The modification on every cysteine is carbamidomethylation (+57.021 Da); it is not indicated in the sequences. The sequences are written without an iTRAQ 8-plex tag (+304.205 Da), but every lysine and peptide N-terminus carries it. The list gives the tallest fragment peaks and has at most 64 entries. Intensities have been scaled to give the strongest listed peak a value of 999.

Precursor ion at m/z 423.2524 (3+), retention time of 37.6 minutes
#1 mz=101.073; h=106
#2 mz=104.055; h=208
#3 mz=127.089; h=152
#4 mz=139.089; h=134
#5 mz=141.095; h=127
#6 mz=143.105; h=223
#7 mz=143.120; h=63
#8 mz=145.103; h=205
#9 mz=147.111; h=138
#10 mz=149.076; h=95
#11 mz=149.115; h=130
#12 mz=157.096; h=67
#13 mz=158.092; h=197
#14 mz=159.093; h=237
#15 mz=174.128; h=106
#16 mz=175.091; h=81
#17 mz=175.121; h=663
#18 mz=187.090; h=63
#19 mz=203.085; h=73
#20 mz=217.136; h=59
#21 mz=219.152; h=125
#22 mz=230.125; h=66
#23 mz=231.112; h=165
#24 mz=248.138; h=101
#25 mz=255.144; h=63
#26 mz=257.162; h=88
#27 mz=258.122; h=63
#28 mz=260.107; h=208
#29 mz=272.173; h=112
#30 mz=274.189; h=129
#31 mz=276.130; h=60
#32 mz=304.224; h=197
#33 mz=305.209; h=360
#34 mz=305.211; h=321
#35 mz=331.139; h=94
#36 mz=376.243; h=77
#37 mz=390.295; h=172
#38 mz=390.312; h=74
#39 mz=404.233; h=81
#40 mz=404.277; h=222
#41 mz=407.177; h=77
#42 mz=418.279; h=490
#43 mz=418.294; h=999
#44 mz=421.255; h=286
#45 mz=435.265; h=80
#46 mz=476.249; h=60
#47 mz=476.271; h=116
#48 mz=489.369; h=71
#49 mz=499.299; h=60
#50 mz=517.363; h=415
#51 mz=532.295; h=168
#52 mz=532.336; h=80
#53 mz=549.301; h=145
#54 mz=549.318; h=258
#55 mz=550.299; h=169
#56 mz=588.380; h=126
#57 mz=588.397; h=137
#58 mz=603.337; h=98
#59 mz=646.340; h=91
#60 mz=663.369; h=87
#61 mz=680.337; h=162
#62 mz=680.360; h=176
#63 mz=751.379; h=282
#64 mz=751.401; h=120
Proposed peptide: IVAMQFVR - 99%
Modified residues: only the fixed ones
Matched intensity: 41%
Cleavages seen: 7 of 7
Measured neutral mass: 1266.735 Da
Peak assignments: Imm-Q (101.073), Imm-M (104.055), y1-NH3 (158.092), y1 (175.121), y2-NH3 (257.162), y2 (274.189), a1 (390.295), y3-NH3 (404.233), internal MQF (407.177), b1 (418.294), y3 (421.255), a2 (489.369), b2 (517.363), y4-NH3 (532.295), y4 (549.318), b3 (588.397), y5 (680.360), y6 (751.401)

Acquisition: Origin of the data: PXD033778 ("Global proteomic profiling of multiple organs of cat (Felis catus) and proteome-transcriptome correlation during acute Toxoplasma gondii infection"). The biological source of the sample is Felis catus. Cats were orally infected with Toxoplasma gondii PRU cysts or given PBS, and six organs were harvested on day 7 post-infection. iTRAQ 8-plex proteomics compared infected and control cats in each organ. The sample: time: 7 days post-infection. Proteins were digested with trypsin. Instrument = TripleTOF 5600.